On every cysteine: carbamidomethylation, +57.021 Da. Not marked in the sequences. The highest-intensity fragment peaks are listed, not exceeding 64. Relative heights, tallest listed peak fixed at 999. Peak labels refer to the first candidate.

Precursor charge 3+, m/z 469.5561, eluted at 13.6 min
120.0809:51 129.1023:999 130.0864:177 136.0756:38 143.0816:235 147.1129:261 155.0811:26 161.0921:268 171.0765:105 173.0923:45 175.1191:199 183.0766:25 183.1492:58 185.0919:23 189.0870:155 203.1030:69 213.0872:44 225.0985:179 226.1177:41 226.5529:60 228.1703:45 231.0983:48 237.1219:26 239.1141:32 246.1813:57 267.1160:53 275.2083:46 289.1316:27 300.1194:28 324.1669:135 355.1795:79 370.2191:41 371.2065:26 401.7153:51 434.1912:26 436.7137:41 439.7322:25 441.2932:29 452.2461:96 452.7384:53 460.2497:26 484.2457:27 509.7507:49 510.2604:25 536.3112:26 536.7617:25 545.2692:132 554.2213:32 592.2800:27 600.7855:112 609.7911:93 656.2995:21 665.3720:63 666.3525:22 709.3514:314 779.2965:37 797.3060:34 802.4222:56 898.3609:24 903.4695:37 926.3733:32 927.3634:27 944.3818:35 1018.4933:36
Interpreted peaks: 147.1129 y1; 275.2083 y2; 802.4222 y6; 401.7153 y6^2; 903.4695 y7; 1018.4933 y8; 509.7507 y8^2; 545.2692 y9^2; 609.7911 y10^2; 189.0870 b2; 129.1023 y1-H2O; 130.0864 y1-NH3; 536.7617 y9-NH3^2; 600.7855 y10-H2O^2; 171.0765 b2-H2O; 300.1194 b3-H2O; 161.0921 a2; 120.0809 immonium F
Possible peptides:
- STEADTHENFKK [99%]
PTMs: none
Mass error: -0.6 ppm
Explained intensity: 50%
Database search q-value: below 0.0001
Neutral mass: 1405.646 Da
Order taken from the database: S1-T2, H7-F10

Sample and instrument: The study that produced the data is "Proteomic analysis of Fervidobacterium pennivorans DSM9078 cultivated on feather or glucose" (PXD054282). organism=Fervidobacterium pennivorans DSM 9078. Proteins were extracted by bead-beating, briefly run into SDS-PAGE as a single band, alkylated and digested with trypsin. Peptides were analysed on an Orbitrap Exploris 480 in data-dependent mode and quantified by spectral counting. The sample: strain: DSM 9078; genome: CP003260. Protease used: trypsin. Data acquired on Orbitrap Exploris 480.